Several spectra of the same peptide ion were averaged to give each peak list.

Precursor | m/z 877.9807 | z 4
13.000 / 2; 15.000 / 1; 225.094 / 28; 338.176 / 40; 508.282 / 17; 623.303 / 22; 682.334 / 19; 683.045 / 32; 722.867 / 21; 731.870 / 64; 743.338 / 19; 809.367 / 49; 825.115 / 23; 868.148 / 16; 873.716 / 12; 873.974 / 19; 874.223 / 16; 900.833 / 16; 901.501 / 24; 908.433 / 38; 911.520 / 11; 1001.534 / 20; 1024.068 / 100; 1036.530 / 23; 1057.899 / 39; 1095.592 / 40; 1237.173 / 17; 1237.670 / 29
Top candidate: SHLGLDADVKPETVPEETVLAVAEVLRPSPALR, probability 90%
Formula: C155H258N42O50 | Share of listed intensity explained: 88% | Bonds covered: 9 of 32 | Residues the ladder does not order: S1-H2, G4-L5, A7-D8, P11-T13, P15-R33
Assigned peaks: 1024.068 y19^2 | 683.045 y19^3 | 1237.173 y23^2 | 825.115 y23^3 | 900.833 y25^3 | 1057.899 y30^3 | 1095.592 y31^3 | 225.094 b2 | 338.176 b3 | 508.282 b5 | 623.303 b6 | 809.367 b8 | 908.433 b9 | 1036.530 b10 | 682.334 b13^2 | 731.870 b14^2 | 722.867 b14-18^2 | 873.716 prec-17^4 | 873.974 prec-17^4 iso1 | 874.223 prec-17^4 iso2 | 1237.670 y23^2 iso1

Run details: Taxonomy: Zea mays. Dissociation method: CID.